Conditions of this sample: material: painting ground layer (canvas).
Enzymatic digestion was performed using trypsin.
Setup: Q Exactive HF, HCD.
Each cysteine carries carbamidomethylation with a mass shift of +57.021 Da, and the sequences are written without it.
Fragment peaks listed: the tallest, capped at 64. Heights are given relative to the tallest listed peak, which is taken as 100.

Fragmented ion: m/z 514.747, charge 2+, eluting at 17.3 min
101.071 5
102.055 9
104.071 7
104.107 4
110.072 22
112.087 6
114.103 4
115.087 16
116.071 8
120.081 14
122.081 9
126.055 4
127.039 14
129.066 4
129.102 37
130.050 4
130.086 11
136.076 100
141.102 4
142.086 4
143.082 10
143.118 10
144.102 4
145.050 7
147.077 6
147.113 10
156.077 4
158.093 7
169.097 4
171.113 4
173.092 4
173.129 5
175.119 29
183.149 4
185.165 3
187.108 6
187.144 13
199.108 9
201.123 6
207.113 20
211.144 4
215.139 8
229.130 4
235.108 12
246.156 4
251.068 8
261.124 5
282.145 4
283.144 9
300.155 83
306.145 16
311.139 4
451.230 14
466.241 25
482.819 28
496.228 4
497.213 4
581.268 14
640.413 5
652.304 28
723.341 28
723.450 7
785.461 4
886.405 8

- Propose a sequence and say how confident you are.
  1. AAYAADGYAR	confident

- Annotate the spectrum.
  175.119  y1
246.156  y2
466.241  y4
581.268  y5
652.304  y6
723.341  y7
886.405  y8
143.082  b2
306.145  b3
158.093  y1-NH3
229.130  y2-NH3
115.087  a2
112.087  immonium R-NH3
136.076  immonium Y

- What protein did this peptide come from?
  Pyruvate decarboxylase isozyme 2 (PDC5, P16467, Saccharomyces cerevisiae), residues 54 to 63 (not unique: other genes encoding it, 12).

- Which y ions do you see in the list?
  y1, y2, y4, y5, y6, y7 and y8.

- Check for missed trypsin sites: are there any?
  No missed sites.